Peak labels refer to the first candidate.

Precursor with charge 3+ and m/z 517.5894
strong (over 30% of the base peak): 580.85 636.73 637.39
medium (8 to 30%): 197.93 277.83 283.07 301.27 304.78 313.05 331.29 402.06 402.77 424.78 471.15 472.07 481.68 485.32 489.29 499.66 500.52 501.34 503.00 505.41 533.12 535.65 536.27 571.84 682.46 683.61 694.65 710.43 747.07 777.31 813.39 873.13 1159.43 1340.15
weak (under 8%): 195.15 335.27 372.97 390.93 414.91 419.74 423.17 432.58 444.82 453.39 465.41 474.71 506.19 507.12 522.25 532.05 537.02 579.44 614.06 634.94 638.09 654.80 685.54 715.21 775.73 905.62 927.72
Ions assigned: 453.39 y3 +MFR | 813.39 y7 | 580.85 y10(2+) +PHI | 637.39 y11(2+) +I | 694.65 y12(2+) +N | 571.84 y10-H2O(2+) | 685.54 y12-H2O(2+) | 471.15 b4-NH3 | 313.05 y5(2+) or b5(2+)
Sequences that fit:
#1 YNIPHISTGDMFR, almost certain, 99%
Modifications: none | Calculated mass: 1549.7347 Da | Precursor mass error: +7.5 ppm | Share of listed intensity explained: 30% | Backbone bonds with an ion: 5 of 12 | Protein's organism: Trichococcus patagoniensis | Precursor neutral mass: 1549.746 Da

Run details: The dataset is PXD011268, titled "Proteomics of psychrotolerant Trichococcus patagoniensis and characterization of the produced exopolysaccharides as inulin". The sample material stems from Trichococcus patagoniensis. The study examines cold adaptation in the psychrotolerant bacterium Trichococcus patagoniensis, which grows best at 30 °C but can grow below 0 °C and produces exopolysaccharide in the cold. Proteomes of cells grown at 0 °C and 30 °C were compared in quadruplicate cultures. Each sample was split into 4 gel slices, and the exopolysaccharide was characterised. Proteins were proteolysed with trypsin. Spectra were recorded on LTQ Orbitrap using CID fragmentation. MS2 resolution: low (0.5 m/z tolerance).